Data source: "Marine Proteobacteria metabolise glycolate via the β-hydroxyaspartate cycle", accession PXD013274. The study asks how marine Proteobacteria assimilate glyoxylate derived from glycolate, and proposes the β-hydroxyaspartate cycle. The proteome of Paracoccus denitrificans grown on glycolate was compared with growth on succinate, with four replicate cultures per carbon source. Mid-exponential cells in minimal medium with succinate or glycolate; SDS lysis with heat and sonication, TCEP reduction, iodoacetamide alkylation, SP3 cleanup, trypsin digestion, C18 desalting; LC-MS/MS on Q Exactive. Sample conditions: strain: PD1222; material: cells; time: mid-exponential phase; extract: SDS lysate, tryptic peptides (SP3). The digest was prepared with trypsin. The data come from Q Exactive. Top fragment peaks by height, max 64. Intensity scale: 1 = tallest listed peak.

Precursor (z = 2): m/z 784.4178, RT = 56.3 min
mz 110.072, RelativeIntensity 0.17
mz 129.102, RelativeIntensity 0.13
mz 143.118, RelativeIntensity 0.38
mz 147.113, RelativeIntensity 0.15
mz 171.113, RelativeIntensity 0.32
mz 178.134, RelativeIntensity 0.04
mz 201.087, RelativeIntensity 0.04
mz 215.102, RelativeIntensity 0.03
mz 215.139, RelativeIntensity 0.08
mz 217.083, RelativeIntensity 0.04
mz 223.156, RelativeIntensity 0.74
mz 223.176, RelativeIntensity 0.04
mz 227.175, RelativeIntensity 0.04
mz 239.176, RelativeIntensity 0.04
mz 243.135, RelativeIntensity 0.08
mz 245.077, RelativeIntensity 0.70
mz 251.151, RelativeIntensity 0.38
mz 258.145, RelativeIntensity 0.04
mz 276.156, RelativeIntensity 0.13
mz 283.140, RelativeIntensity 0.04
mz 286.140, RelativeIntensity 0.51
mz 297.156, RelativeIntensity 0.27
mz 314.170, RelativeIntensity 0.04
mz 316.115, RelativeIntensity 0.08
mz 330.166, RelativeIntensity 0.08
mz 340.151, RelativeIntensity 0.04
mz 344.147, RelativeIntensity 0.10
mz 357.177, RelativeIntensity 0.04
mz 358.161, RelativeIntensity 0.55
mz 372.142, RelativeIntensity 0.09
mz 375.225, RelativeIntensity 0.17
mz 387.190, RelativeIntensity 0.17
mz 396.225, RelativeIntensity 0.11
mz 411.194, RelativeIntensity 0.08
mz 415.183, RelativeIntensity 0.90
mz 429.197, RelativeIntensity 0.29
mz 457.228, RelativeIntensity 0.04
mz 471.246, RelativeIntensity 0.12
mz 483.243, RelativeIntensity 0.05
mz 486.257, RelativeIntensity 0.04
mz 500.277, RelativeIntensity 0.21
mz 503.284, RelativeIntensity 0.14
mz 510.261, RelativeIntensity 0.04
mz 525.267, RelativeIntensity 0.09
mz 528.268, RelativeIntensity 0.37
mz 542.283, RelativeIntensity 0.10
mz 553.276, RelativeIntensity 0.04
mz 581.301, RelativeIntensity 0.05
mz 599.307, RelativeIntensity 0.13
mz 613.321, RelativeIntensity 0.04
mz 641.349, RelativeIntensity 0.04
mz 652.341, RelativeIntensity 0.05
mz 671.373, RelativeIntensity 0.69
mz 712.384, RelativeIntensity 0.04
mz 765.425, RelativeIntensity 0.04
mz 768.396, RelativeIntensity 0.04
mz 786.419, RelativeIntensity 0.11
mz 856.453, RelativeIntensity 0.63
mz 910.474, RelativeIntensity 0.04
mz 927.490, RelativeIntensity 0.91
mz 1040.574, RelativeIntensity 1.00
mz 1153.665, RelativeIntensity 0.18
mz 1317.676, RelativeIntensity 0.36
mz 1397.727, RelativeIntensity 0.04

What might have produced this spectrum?
AVDEIIAANPAQVEK
Probability: 0.99

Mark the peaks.
y10+: 1040.574
y9+: 927.490
b4+: 415.183
int. DE: 245.077
y6+: 671.373
y8+: 856.453
int. DEI: 358.161
b3+: 286.140
a2+: 143.118
b5+: 528.268
b2+: 171.113
int. PAQ: 297.156
y11+: 1153.665
y3+: 375.225
a4+: 387.190
y1+: 147.113
y4+: 503.284
y2+: 276.156
y1-H2O+: 129.102
int. DEII: 471.246
int. PAQV: 396.225
int. VDE: 344.147
int. PAQVE: 525.267
int. EI: 243.135
int. EI-CO: 215.139
y13+: 1397.727
int. II: 227.175
b6+: 641.349
a3+: 258.145
b7+: 712.384
b5-H2O+: 510.261
int. VDEI: 457.228
int. QVE: 357.177
y7-NH3+: 768.396
int. DEI-H2O: 340.151
int. DE-CO: 217.083
y4-NH3+: 486.257
int. ANP: 283.140
int. VD: 215.102

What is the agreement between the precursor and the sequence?
Calculated m/z 784.4199 implies an error of -2.7 ppm.